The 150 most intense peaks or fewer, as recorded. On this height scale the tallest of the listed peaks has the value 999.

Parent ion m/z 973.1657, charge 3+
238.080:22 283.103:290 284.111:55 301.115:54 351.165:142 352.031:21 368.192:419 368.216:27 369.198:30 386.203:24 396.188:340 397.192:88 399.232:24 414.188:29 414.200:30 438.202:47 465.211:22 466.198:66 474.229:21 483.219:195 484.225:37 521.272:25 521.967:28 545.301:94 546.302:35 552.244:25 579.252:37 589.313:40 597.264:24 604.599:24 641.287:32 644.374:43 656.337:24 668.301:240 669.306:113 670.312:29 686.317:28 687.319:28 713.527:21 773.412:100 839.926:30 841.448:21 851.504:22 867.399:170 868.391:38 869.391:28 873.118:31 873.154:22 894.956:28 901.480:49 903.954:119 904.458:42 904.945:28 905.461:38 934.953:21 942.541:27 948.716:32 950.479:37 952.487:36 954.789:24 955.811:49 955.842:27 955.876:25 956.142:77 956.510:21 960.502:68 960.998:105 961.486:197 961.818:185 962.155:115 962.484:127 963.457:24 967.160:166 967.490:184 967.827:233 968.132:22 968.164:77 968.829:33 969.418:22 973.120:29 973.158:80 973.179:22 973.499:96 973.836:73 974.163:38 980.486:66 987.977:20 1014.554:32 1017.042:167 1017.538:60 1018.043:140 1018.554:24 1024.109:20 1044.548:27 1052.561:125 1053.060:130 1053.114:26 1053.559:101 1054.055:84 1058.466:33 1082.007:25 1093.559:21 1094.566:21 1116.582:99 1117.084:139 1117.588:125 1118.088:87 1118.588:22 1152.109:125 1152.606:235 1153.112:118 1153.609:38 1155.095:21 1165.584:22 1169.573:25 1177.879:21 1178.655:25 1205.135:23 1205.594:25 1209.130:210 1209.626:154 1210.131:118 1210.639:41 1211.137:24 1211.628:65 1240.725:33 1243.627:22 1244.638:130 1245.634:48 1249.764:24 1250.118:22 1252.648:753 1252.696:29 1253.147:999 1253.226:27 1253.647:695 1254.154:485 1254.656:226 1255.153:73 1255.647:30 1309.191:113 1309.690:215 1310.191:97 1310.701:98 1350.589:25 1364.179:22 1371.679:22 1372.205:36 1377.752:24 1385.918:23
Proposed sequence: [Carbamidomethyl]-ENISNAQALLEYHLSYLQEVEQLR [possible]; or E[Carbamidomethyl]NISNAQALLEYHLSYLQEVEQLR [unlikely]
The site of the modification is ambiguous.
Neutral mass: 2916.475 Da
Fragment ions, assuming the first: 545.301 y(4), 644.374 y(5), 773.412 y(6), 901.480 y(7), 1014.554 y(8), 589.313 y(9)^2, 1377.752 y(11), 903.954 y(14)^2, 960.502 y(15)^2, 1017.042 y(16)^2, 1052.561 y(17)^2, 1116.582 y(18)^2, 1152.109 y(19)^2, 1209.130 y(20)^2, 1252.648 y(21)^2, 1309.191 y(22)^2, 301.115 b(2), 414.200 b(3), 686.317 b(6), 1372.205 b(23)^2, 399.232 y(3)-NH3, 894.956 y(14)-H2O^2, 1243.627 y(21)-H2O^2, 283.103 b(2)-H2O, 396.188 b(3)-H2O, 483.219 b(4)-H2O, 597.264 b(5)-H2O, 668.301 b(6)-H2O, 867.399 b(8)-H2O, 868.391 b(8)-NH3, 980.486 b(9)-H2O, 1093.559 b(10)-H2O, 1094.566 b(10)-NH3, 386.203 a(3), 967.160 parent-H2O^3, 973.158 parent^3, 397.192 b(3)-H2O M+1, 484.225 b(4)-H2O M+1, 546.302 y(4) M+1, 669.306 b(6)-H2O M+1, 670.312 b(6)-H2O M+2, 869.391 b(8)-NH3 M+1, 904.458 y(14)^2 M+1, 960.998 y(15)^2 M+1, 967.490 parent-H2O^3 M+1, 967.827 parent-H2O^3 M+2, 968.164 parent-H2O^3 M+3, 973.499 parent^3 M+1, 973.836 parent^3 M+2, 974.163 parent^3 M+3, 1017.538 y(16)^2 M+1, 1018.043 y(16)^2 M+2, 1018.554 y(16)^2 M+3, 1053.060 y(17)^2 M+1, 1053.559 y(17)^2 M+2, 1054.055 y(17)^2 M+3, 1117.084 y(18)^2 M+1, 1117.588 y(18)^2 M+2, 1118.088 y(18)^2 M+3, 1152.606 y(19)^2 M+1, 1153.112 y(19)^2 M+2, 1153.609 y(19)^2 M+3, 1209.626 y(20)^2 M+1, 1210.131 y(20)^2 M+2, 1210.639 y(20)^2 M+3, 1253.147 y(21)^2 M+1, 1253.647 y(21)^2 M+2, 1254.154 y(21)^2 M+3, 1309.690 y(22)^2 M+1, 1310.191 y(22)^2 M+2, 1310.701 y(22)^2 M+3

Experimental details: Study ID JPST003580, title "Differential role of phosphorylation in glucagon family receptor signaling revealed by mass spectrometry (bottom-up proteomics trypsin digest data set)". The biological source of the sample is Homo sapiens. Sample conditions: strain: FreeStyle 293-F; material: cells; treatment: biotinylated GCGR antagonist; dose: 1 µM; time: 10 min. The digestion used trypsin.